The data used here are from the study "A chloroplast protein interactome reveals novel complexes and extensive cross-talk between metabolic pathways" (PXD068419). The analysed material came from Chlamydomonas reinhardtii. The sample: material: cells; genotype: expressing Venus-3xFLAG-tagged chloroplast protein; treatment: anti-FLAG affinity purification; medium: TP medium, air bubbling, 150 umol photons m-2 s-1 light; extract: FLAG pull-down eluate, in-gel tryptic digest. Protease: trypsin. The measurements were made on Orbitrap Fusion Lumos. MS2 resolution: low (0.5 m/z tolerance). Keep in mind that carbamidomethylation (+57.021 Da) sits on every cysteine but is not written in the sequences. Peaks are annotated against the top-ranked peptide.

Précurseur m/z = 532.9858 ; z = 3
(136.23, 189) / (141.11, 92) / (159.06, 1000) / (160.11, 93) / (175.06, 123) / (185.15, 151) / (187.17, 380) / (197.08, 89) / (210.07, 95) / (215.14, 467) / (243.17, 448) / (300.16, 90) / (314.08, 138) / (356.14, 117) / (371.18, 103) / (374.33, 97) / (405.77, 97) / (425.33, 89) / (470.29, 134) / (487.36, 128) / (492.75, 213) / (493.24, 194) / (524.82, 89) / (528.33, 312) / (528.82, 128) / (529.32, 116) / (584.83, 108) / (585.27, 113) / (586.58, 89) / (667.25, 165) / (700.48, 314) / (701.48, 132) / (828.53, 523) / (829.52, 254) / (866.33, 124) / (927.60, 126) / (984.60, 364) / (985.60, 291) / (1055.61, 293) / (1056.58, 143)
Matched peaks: a2+ = 159.06; y1+ = 175.06; b2+ = 187.17; b4++ = 215.14; b3+ = 300.16; y3+ = 374.33; y4-NH3+ = 470.29; y4+ = 487.36; y9++ = 492.75; y10++ = 528.33; y11++ = 584.83; y6+ = 700.48; y6+ 13C = 701.48; y7+ = 828.53; y7+ 13C = 829.52; y8+ = 927.60; y9+ = 984.60; y9+ 13C = 985.60; y10+ = 1055.61; y10+ 13C = 1056.58
Sequence: SVLELAGVQNVLAKR (0.99)
Mods: none | Formula: C70H125N21O21 | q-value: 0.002 | Observed mass: 1595.936 Da | Order not shown by the fragments: S1-V2, N10-V11, A13-K14